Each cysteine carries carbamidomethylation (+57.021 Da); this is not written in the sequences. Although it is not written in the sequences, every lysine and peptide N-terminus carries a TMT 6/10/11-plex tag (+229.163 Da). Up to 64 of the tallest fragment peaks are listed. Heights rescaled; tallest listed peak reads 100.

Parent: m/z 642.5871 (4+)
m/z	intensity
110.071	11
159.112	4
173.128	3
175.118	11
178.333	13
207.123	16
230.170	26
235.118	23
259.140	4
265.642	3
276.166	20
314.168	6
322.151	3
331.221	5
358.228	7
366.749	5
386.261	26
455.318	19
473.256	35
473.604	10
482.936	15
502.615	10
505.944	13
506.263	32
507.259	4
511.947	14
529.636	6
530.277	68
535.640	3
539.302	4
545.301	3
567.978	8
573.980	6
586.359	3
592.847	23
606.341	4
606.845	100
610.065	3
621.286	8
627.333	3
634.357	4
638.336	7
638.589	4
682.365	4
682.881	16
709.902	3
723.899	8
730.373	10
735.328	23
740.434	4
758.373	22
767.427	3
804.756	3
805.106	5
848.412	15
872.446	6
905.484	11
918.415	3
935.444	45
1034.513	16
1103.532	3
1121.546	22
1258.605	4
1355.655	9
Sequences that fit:
1. QDGPMPKPHSVSLNDTETR, very strong, 99%
Modified residues: only the fixed ones | Molecular formula: C103[13C]8H181N29[15N]2O36S | Explained intensity: 75% | Backbone bonds with an ion: 16 of 18 | Observed mass: 2566.319 Da | Order not fixed by the main ion series: P6-K7, T16-E17
Fragment matches:
110.071	11	H immonium
159.112	4	n/a
173.128	3	n/a
175.118	11	y1
178.333	13	n/a
207.123	16	PH-28 internal
230.170	26	tag ion
235.118	23	PH internal
259.140	4	y2-17
265.642	3	n/a
276.166	20	y2
314.168	6	n/a
322.151	3	PHS internal
331.221	5	n/a
358.228	7	b1
366.749	5	n/a
386.261	26	n/a
455.318	19	PK internal
473.256	35	b2
473.604	10	n/a
482.936	15	b9(3+)
502.615	10	n/a
505.944	13	n/a
506.263	32	y4
507.259	4	n/a
511.947	14	b10(3+)
529.636	6	n/a
530.277	68	b3
535.640	3	n/a
539.302	4	n/a
545.301	3	n/a
567.978	8	n/a
573.980	6	b12(3+)
586.359	3	MPK internal
592.847	23	n/a
606.341	4	n/a
606.845	100	b7(2+)
610.065	3	n/a
621.286	8	y5
627.333	3	b4
634.357	4	n/a
638.336	7	parent-17(4+)
638.589	4	parent-17(4+) 13C
682.365	4	n/a
682.881	16	n/a
709.902	3	n/a
723.899	8	b9(2+)
730.373	10	a5
735.328	23	y6
740.434	4	n/a
758.373	22	b5
767.427	3	n/a
804.756	3	n/a
805.106	5	n/a
848.412	15	y7
872.446	6	n/a
905.484	11	y14(2+)
918.415	3	y8-17
935.444	45	y8
1034.513	16	y9
1103.532	3	y10-18
1121.546	22	y10
1258.605	4	y11
1355.655	9	y12

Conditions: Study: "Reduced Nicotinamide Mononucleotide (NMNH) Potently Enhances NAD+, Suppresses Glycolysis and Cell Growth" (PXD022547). The sample was prepared from Homo sapiens. Sample conditions: material: cultured cells. The peptides come from proteins digested with trypsin. Measured on Orbitrap Fusion Lumos (HCD).